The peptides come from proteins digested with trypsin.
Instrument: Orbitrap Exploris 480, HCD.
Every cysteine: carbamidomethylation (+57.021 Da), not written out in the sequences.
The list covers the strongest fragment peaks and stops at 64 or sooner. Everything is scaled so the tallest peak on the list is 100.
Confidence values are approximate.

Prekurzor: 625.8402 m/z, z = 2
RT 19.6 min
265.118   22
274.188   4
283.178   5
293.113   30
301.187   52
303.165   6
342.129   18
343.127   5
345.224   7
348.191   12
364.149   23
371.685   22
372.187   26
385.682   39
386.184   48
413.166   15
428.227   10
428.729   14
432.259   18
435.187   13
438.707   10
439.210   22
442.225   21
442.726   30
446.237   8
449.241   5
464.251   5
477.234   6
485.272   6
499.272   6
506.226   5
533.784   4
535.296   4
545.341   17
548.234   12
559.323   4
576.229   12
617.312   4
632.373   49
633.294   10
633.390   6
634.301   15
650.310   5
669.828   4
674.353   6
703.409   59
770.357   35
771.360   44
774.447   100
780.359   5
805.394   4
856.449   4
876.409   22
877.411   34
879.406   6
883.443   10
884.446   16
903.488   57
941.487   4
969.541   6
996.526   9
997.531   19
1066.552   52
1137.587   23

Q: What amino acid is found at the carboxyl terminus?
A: R (arginine).

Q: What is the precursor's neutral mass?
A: 1249.666 Da, from (m/z − 1.00728) × 2.

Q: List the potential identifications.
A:
#1 IAYEAASLSAVR (confidence 99%)

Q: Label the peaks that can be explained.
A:
274.19 y2
345.22 y3
432.26 y4
545.34 y5
632.37 y6
703.41 y7
774.45 y8
903.49 y9
1066.55 y10
533.78 y10 2+
1137.59 y11
348.19 b3
477.23 b4
449.24 a4
364.15 int(AYE)
435.19 int(AYEA)
Probably co-isolated: TYRPDHLIPEDAYPGK [z=3] - b2 265.12, y3 301.19, y4 464.25, b5 633.29, y6 650.31, b6 770.36, y8 876.41, b7 883.44, b8 996.53